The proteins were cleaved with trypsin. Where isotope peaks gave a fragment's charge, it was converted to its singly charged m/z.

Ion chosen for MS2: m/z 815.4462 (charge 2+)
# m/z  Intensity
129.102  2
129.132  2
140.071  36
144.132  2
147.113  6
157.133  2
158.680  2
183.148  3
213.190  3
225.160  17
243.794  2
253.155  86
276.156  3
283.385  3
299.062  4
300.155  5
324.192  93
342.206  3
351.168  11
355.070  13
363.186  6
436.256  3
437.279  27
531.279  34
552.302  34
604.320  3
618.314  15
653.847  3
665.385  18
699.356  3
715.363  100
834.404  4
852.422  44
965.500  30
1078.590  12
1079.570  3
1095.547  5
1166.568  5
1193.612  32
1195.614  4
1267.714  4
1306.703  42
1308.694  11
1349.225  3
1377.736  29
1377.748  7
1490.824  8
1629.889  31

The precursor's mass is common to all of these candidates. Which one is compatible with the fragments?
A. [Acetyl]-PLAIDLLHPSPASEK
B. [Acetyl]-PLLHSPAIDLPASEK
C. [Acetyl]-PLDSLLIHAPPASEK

Option A.

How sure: almost certain, 99%
Interpreted peaks: y7 715.363, b3 324.192, b2 253.155, y8 852.422, y12 1306.703, b1 140.071, b5 552.302, y5 531.279, y11 1193.612, precursor 1629.889, y9 965.500, y13 1377.736, b4 437.279, b6 665.385, a2 225.160, y6 618.314, y10 1078.590, y14 1490.824, y1 147.113, y3 363.186, AID internal 300.155, y8-H2O 834.404, b12 1267.714, y12^2 653.847, y2 276.156, y1-H2O 129.102